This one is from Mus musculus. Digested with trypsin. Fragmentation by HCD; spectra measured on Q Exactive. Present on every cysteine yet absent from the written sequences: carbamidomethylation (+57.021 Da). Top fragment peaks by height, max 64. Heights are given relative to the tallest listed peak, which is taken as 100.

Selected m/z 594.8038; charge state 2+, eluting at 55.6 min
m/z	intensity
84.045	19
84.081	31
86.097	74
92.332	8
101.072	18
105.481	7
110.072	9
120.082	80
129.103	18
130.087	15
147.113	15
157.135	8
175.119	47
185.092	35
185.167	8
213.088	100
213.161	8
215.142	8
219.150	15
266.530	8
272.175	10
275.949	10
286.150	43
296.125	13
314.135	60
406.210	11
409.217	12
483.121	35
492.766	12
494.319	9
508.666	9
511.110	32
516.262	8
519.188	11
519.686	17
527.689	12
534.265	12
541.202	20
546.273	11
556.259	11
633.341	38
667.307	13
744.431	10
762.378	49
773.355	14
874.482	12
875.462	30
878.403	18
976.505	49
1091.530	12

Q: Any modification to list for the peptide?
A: No, there is none to report.

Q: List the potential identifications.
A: PDTIEVQQMK
How sure: very strong

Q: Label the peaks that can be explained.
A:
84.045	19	immonium E-H2O
84.081	31	immonium K-NH3
86.097	74	immonium L/I
92.332	8	none
101.072	18	immonium Q
105.481	7	none
110.072	9	none
120.082	80	none
129.103	18	y1-H2O
130.087	15	y1-NH3
147.113	15	y1
157.135	8	none
175.119	47	none
185.092	35	a2
185.167	8	none
213.088	100	b2
213.161	8	none
215.142	8	none
219.150	15	none
266.530	8	none
272.175	10	none
275.949	10	none
286.150	43	none
296.125	13	b3-H2O
314.135	60	b3
406.210	11	y3
409.217	12	none
483.121	35	none
492.766	12	none
494.319	9	none
508.666	9	none
511.110	32	none
516.262	8	none
519.188	11	none
519.686	17	none
527.689	12	none
534.265	12	y4
541.202	20	none
546.273	11	y9^2
556.259	11	b5
633.341	38	y5
667.307	13	none
744.431	10	none
762.378	49	y6
773.355	14	none
874.482	12	none
875.462	30	y7
878.403	18	none
976.505	49	y8
1091.530	12	y9